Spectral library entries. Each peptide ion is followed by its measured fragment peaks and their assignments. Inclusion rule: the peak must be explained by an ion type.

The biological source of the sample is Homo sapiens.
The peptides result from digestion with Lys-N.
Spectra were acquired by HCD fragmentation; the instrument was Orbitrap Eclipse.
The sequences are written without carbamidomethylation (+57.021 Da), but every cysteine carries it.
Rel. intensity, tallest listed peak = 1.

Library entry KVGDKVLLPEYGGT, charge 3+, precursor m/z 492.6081
120.065 : 0.89 y1
136.075 : 0.74 Y immonium
159.076 : 1.00 y2-H2O
177.087 : 0.21 y2
216.098 : 0.63 y3-H2O
278.114 : 0.19 YGG internal
362.218 : 0.16 b7-NH3^2+
370.740 : 0.13 b7^2+
379.159 : 0.19 y4-H2O
390.164 : 0.29 PEY internal
400.219 : 0.25 b4
427.279 : 0.13 b8^2+
486.608 : 0.13 precursor-H2O^3+
528.312 : 0.17 b5
540.324 : 0.35 b10^2+
605.258 : 0.36 y6-H2O
609.375 : 0.15 b6-H2O
627.381 : 0.30 b6
740.462 : 0.31 b7
853.554 : 0.33 b8
1079.640 : 0.14 b10
Posterior probability: 99%

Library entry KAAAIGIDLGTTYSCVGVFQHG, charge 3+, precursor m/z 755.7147
120.081 : 0.24 F immonium
133.042 : 0.11 C(cam) immonium
136.075 : 0.86 Y immonium
171.114 : 0.08 IG internal
213.098 : 0.80 y2
237.125 : 0.08 TY-CO internal
265.119 : 0.10 TY internal
276.131 : 0.09 FQ internal
286.139 : 0.15 GID internal
317.125 : 0.09 CVG internal
323.144 : 0.15 y3-H2O
324.130 : 0.13 y3-NH3
341.156 : 0.10 y3
455.297 : 0.23 b5
488.222 : 0.44 y4
512.319 : 0.13 b6
547.813 : 0.29 b12-H2O^2+
587.295 : 0.12 y5
625.405 : 0.28 b7
644.314 : 1.00 y6
740.429 : 0.69 b8
743.386 : 0.48 y7
853.511 : 0.21 b9
903.419 : 0.32 y8
910.533 : 0.22 b10
990.437 : 0.62 y9
993.573 : 0.17 b11-H2O
1011.572 : 0.18 b11
1094.623 : 0.31 b12-H2O
1112.632 : 0.29 b12
1153.516 : 0.25 y10
Posterior probability: 99%